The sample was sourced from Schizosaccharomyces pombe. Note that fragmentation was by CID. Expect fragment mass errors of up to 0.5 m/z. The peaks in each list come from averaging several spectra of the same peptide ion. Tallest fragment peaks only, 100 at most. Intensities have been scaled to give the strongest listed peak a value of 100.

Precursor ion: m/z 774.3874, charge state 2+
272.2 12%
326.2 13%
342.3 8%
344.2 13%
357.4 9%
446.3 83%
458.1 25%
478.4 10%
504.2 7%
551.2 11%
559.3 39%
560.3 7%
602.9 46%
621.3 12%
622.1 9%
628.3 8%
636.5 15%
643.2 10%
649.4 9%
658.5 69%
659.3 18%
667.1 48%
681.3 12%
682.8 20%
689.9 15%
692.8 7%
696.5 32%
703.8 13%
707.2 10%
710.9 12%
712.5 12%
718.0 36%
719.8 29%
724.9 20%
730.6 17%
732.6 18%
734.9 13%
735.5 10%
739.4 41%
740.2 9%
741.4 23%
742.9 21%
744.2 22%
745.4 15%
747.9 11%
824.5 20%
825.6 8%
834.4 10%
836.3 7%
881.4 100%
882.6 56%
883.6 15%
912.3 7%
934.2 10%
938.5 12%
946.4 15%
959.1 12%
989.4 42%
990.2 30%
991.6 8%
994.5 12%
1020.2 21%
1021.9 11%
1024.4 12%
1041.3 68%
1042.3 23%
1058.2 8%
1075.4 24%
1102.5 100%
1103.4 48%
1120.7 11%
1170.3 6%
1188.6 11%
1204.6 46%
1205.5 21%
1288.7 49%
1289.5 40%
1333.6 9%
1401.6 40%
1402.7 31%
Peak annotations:
  446.3 y3 +WLK
  559.3 y4 +I
  696.5 y5 +H
  824.5 y7 +GA
  881.4 y8 +G
  1204.6 y10 +YC[Carbamidomethyl]
  602.9 y10²⁺
  1333.6 y11 +E
  718.0 y12²⁺ +T
  344.2 b3 +LTE
  989.4 b9
  1102.5 b10 +I
  1288.7 b11 +W
  1401.6 b12 +L
  326.2 b3-H2O
  834.4 b8-H2O
  667.1 b5 or y11²⁺
  560.3 y4 13C
  825.6 y7 13C
  882.6 y8 13C
  1103.4 b10 13C
  1205.5 y10 13C
  1289.5 b11 13C
  1402.7 b12 13C
Best match: LTEYC[Carbamidomethyl]GGAHIWLK (almost certain)
Chemical formula: C71H106N18O19S; Calculated mass: 1546.7602 Da; Explained intensity: 51%; Bonds covered: 10 of 12; Taxon: Schizosaccharomyces pombe